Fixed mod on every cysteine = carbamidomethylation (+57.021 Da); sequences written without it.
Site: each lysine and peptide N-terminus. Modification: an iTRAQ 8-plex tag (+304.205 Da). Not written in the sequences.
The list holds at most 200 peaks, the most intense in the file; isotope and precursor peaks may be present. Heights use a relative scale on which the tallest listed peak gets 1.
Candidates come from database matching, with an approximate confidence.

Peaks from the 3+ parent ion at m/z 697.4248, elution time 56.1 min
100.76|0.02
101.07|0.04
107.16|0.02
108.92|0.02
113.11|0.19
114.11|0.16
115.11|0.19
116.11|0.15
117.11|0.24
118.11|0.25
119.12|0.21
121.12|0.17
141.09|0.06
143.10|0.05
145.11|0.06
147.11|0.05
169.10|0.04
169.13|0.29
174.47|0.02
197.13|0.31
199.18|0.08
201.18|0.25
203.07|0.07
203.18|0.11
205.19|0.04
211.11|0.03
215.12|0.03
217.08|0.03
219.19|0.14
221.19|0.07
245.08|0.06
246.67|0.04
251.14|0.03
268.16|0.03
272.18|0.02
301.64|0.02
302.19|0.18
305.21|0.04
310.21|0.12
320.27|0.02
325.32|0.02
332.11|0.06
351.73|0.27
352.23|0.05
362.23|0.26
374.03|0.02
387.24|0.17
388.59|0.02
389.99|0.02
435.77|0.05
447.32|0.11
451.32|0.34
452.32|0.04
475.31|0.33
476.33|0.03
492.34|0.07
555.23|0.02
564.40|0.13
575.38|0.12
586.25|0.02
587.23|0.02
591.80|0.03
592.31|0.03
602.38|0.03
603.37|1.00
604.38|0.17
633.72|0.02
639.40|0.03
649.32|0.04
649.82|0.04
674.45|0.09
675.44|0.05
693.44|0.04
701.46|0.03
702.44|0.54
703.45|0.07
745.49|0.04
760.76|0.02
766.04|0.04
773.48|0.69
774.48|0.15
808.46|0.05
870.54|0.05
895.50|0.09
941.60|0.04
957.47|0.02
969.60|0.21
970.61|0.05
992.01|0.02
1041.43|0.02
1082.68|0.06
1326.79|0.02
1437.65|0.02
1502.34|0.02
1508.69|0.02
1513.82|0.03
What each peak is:
m/z 451.32: y1
m/z 564.40: y2
m/z 693.44: y3
m/z 808.46: y4
m/z 895.50: y5
m/z 362.23: b1
m/z 475.31: b2
m/z 603.37: b3
m/z 702.44: b4
m/z 773.48: b5
m/z 870.54: b6
m/z 969.60: b7
m/z 1082.68: b8
m/z 675.44: y3-H2O
m/z 447.32: a2
m/z 575.38: a3
m/z 674.45: a4
m/z 745.49: a5
m/z 941.60: a7
m/z 169.10: internal-AP
m/z 169.13: internal-PV-CO
m/z 197.13: internal-PV
m/z 203.07: internal-SD
m/z 245.08: internal-DE
m/z 268.16: internal-VAP
m/z 310.21: internal-PVL
m/z 332.11: internal-SDE
m/z 101.07: imm Q
m/z 305.21: intact tag
m/z 113.11: reporter ion
m/z 114.11: reporter ion
m/z 115.11: reporter ion
m/z 116.11: reporter ion
m/z 117.11: reporter ion
m/z 118.11: reporter ion
m/z 119.12: reporter ion
m/z 121.12: reporter ion
m/z 452.32: y1 M+1
m/z 604.38: b3 M+1
m/z 703.45: b4 M+1
m/z 774.48: b5 M+1
m/z 970.61: b7 M+1
Leading candidate: GLQVAPVLLSDELK
Confidence in the match: confident, 99%
PTMs: only the fixed ones
Molecular formula: C81[13C]14H164N22[15N]2O27
Precursor error: -3.9 ppm
Matched intensity: 73%
Cleavages seen: 13 of 13
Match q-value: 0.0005
Precursor neutral mass: 2089.253 Da

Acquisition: The analysed material came from Rattus rattus. Experimental condition: material: INS-1E insulinoma cells; strain: INS-1E. Proteins were subjected to digestion with trypsin. Measured on LTQ Orbitrap Velos (HCD).